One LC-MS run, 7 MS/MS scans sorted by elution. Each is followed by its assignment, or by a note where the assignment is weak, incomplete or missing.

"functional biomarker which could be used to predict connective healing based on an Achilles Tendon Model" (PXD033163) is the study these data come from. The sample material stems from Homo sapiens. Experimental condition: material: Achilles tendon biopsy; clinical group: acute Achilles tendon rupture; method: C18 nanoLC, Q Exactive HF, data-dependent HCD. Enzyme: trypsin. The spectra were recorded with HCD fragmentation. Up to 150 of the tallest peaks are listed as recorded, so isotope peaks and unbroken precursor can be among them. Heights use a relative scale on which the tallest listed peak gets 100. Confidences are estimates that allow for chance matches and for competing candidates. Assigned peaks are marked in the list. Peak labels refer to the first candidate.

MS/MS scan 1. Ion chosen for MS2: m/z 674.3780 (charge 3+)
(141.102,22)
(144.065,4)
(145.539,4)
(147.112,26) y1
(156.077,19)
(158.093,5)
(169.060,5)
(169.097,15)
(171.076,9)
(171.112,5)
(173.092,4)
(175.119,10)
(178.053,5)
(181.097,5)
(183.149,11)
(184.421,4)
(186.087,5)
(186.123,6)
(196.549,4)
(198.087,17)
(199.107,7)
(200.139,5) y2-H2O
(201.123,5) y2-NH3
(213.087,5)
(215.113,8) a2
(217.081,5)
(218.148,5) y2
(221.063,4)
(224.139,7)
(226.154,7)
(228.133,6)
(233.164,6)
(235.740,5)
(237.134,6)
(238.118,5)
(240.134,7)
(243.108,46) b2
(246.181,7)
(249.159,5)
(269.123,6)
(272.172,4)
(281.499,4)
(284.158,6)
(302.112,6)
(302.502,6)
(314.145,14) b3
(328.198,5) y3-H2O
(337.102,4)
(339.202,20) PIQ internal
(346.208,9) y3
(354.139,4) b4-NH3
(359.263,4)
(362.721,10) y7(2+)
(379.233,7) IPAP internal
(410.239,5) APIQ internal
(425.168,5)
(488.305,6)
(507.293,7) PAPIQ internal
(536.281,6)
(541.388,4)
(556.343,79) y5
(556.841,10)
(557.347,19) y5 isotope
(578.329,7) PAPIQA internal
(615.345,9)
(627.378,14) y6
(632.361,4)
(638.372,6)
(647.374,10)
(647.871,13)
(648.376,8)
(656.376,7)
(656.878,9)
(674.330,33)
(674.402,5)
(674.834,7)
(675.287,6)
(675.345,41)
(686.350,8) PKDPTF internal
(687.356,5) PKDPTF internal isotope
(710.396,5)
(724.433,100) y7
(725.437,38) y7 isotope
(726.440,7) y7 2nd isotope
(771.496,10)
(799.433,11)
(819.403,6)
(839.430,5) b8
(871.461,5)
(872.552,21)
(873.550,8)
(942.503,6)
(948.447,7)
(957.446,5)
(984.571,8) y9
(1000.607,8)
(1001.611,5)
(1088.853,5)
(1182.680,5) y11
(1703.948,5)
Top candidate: (+57.02)-ANAGKPKDPTFIPAPIQAK (prob. 70%) / another sequence or form (prob. 30%)

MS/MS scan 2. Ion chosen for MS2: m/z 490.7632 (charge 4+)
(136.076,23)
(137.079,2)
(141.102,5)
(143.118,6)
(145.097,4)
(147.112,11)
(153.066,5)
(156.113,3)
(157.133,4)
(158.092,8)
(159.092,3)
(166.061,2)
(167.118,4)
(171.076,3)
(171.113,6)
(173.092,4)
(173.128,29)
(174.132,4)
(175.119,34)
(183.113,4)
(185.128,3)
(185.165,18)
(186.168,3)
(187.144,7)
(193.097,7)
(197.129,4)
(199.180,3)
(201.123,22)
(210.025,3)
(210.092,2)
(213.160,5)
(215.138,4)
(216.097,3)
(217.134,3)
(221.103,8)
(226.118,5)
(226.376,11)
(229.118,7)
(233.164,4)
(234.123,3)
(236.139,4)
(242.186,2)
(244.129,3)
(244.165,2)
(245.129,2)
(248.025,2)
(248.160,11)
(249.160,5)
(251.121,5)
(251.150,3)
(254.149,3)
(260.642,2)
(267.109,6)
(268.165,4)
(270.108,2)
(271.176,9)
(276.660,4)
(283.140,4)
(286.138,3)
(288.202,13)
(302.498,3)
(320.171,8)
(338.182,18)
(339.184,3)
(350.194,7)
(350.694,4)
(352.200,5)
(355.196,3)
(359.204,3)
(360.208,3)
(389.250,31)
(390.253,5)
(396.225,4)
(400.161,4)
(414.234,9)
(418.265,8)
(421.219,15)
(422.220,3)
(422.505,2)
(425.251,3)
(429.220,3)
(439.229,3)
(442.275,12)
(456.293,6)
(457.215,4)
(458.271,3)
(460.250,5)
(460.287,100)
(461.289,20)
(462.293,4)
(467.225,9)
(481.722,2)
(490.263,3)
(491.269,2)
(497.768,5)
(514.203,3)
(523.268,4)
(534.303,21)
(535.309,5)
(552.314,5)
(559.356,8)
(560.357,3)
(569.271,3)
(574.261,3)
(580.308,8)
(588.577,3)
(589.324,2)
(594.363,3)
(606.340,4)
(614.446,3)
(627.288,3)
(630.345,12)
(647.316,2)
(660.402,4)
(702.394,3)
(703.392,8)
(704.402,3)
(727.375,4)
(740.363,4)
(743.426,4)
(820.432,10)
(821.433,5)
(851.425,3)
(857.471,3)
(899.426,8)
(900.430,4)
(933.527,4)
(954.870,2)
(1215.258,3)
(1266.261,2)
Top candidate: unknown

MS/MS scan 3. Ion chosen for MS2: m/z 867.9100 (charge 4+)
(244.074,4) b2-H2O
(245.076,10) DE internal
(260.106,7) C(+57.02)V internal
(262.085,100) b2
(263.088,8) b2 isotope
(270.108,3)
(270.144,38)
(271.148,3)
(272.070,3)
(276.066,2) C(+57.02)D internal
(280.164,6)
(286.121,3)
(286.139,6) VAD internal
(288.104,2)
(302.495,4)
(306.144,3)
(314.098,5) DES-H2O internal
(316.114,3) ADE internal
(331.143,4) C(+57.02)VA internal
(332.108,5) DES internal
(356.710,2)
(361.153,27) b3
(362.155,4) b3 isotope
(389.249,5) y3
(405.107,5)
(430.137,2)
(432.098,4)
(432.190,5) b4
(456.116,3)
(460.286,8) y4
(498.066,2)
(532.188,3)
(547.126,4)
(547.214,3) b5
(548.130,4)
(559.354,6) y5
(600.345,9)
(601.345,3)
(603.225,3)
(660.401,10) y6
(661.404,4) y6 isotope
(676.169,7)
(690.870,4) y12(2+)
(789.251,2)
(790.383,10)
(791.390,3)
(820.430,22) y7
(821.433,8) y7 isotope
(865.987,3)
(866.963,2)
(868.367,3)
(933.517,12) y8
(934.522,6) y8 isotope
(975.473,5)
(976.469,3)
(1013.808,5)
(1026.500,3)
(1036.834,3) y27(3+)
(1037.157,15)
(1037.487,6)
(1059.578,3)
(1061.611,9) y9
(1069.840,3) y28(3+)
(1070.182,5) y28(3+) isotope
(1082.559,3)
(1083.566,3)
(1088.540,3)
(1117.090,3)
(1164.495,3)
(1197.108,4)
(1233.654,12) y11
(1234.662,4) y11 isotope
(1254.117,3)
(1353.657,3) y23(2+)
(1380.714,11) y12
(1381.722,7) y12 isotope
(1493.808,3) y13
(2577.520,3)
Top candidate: TC(+57.02)VADESAENC(+57.02)DKSLH(+57.02)TLFGDKLC(+57.02)TVATLR (prob. 35%) / TC(+57.02)VADESAENC(+57.02)DK(+57.02)SLHTLFGDKLC(+57.02)TVATLR (prob. 15%) / TC(+57.02)VADESAE(+57.02)NC(+57.02)DKSLHTLFGDKLC(+57.02)TVATLR (prob. 10%) / TC(+57.02)VADESAENC(+57.02)D(+57.02)KSLHTLFGDKLC(+57.02)TVATLR (prob. 10%) / another sequence or form (prob. 30%)

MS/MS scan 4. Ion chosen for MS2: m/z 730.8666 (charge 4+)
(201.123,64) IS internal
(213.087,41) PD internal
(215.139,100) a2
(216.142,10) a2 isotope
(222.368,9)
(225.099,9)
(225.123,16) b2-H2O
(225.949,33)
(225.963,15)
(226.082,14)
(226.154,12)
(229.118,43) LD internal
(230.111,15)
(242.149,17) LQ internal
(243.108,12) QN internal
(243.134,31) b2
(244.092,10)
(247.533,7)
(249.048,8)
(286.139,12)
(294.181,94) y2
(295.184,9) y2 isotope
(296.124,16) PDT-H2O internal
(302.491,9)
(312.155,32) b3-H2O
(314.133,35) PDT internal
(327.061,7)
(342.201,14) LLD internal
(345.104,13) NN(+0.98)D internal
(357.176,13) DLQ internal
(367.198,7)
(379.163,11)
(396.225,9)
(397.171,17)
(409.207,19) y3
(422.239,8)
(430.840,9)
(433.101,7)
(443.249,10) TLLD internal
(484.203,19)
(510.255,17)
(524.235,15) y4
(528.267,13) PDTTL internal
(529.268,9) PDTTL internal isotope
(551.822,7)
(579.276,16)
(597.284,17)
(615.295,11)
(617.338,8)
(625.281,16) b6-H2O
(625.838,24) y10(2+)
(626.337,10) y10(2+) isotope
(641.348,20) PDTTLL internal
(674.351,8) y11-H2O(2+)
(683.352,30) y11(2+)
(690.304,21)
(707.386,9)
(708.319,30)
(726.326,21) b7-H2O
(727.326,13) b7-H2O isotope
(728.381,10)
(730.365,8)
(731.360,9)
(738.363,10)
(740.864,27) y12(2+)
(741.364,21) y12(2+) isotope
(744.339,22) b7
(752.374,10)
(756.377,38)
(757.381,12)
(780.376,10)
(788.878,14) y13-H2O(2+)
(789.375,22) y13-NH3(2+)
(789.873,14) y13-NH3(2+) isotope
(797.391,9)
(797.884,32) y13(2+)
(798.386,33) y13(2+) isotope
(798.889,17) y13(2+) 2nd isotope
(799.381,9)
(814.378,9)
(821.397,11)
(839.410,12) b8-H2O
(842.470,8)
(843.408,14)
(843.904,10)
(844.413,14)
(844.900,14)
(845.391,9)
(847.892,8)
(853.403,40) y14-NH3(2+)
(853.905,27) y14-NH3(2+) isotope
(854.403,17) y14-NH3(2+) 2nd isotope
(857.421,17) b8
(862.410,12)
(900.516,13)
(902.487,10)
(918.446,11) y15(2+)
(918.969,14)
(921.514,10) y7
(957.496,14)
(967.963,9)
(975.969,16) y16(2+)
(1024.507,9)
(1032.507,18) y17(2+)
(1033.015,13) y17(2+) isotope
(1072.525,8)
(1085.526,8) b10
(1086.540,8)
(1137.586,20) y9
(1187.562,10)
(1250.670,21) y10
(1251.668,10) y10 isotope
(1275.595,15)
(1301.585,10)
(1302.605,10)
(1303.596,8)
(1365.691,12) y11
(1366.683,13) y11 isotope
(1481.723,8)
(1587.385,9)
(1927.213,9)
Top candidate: EISPDTTLLDLQNN(+0.98)DISELRKDDFK (prob. 95%)

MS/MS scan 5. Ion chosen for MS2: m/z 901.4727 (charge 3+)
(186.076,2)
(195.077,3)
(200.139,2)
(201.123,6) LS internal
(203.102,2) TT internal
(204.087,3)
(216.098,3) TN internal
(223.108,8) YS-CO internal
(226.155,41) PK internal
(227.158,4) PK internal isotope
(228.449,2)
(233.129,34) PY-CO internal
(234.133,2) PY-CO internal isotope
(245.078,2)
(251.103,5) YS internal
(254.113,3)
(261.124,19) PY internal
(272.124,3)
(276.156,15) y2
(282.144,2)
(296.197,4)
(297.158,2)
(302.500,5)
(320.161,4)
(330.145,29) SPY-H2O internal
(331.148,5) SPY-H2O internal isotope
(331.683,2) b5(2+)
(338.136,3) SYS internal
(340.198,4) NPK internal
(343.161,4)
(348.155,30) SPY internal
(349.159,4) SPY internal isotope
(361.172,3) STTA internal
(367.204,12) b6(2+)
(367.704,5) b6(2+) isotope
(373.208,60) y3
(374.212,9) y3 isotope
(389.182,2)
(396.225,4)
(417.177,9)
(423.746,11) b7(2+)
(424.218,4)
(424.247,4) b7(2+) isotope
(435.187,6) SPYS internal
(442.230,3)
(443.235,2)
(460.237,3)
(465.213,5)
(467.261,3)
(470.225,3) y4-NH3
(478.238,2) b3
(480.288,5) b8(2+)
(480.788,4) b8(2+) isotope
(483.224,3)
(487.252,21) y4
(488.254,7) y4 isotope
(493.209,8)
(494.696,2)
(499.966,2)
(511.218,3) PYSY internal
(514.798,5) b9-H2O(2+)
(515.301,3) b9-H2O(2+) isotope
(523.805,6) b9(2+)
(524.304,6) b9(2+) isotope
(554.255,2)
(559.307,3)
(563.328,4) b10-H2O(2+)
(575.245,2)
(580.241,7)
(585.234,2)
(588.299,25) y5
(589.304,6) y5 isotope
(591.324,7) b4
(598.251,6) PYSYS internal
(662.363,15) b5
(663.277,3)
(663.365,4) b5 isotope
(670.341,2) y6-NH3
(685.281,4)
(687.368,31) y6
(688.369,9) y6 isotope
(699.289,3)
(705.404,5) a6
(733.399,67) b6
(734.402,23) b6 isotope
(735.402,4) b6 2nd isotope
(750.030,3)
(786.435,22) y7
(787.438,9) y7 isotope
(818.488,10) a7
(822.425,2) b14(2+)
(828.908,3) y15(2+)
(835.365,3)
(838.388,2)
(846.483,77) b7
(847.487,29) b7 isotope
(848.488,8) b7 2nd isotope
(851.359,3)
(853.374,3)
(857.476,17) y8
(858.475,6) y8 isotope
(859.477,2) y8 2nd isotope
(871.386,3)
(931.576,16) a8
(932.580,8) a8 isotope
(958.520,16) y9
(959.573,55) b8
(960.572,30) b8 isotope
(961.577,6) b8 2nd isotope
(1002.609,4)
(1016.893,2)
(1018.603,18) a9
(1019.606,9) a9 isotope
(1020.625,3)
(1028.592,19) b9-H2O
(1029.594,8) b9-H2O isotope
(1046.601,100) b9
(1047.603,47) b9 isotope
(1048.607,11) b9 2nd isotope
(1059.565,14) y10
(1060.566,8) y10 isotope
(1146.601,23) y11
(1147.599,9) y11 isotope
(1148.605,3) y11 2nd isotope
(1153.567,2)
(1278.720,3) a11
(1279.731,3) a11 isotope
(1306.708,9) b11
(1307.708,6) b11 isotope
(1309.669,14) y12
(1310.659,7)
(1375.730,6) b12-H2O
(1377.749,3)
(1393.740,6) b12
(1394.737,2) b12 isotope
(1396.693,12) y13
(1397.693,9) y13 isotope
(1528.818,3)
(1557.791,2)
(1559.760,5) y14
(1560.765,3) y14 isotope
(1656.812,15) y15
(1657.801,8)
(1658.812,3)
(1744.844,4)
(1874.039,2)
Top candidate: (+57.02)-RYTIAALLSPYSYSTTAVVTNPKE (prob. 60%) / another sequence or form (prob. 40%)

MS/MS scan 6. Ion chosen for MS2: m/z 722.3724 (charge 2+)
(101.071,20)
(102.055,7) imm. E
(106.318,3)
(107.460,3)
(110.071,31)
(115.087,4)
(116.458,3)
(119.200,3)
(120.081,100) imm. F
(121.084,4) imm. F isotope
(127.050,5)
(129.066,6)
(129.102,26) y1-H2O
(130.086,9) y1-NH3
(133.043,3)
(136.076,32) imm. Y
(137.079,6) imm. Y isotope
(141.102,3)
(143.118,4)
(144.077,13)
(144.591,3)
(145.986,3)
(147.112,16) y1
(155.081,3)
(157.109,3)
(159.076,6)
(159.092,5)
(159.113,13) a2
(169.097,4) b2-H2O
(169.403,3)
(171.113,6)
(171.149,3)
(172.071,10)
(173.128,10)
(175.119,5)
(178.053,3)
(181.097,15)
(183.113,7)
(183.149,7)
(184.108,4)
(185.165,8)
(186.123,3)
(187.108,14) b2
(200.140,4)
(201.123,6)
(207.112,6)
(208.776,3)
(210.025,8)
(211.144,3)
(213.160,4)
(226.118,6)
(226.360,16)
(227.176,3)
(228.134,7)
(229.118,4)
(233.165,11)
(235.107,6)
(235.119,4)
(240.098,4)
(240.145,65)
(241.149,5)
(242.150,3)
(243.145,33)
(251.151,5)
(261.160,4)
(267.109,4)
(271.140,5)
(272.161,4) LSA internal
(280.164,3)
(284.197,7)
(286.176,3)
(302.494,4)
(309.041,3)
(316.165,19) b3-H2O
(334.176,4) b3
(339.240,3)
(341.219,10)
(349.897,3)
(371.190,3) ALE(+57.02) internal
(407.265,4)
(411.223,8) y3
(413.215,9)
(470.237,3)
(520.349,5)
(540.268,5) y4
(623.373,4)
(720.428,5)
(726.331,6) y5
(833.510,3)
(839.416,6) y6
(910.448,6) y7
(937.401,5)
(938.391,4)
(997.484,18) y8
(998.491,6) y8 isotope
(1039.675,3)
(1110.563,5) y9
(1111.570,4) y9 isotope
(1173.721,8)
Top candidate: VSFLSALE(+57.02)EYTK (prob. 70%) / another sequence or form (prob. 30%)

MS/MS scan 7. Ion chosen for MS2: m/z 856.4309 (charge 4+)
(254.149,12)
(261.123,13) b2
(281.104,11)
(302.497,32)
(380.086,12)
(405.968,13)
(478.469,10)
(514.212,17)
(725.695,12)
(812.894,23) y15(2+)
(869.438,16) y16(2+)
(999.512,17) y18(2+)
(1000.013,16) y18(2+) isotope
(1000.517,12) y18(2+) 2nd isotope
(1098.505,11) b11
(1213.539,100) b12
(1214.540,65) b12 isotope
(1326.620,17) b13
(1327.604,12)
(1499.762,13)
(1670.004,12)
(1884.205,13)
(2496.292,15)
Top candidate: YPPPAVESDAADIVFLID(-18.01)SSEGVRPDGFAHIR (prob. 10%) / YPPPAVESDAADIVFLIDSSEGVRPD(-18.01)GFAHIR (prob. 10%) / YPPPAVESDAADIVFLIDS(-18.01)SEGVRPDGFAHIR (prob. 5%) / YPPPAVESDAADIVFLIDSS(-18.01)EGVRPDGFAHIR (prob. 5%) / another sequence or form (prob. 70%)